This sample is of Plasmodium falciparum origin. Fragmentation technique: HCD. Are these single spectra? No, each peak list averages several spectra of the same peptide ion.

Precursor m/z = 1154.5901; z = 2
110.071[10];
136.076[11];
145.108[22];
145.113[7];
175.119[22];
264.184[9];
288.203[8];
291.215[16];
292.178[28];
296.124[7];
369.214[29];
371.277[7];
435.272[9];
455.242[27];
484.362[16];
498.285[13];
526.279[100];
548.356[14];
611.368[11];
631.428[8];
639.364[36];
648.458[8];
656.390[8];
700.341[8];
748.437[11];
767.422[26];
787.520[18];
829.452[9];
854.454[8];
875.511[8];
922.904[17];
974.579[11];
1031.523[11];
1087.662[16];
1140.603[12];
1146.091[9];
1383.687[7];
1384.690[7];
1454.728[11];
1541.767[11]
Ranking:
  (itraq4)-FYALQSANEQTYAELFIR | 0.99
Modifications: an iTRAQ 4-plex tag on the N-terminus; Elemental formula: C104[13C]3H158N25[15N]O31; Calculated mass: 2307.1657 Da; Matched intensity: 64%; Backbone bonds with an ion: 13 of 17; Stretches of unproven order: N8-E9, Q10-Y12, A13-E14
Ions assigned: {"175.119": "y1", "288.203": "y2", "435.272": "y3", "548.356": "y4", "748.437": "y6", "1140.603": "y9", "1383.687": "y11", "1454.728": "y12", "1541.767": "y13", "292.178": "b1", "455.242": "b2", "526.279": "b3", "639.364": "b4", "767.422": "b5", "854.454": "b6", "264.184": "a1", "498.285": "a3", "611.368": "a4", "136.076": "immonium Y", "145.108": "tag ion", "1384.690": "y11 isotope"}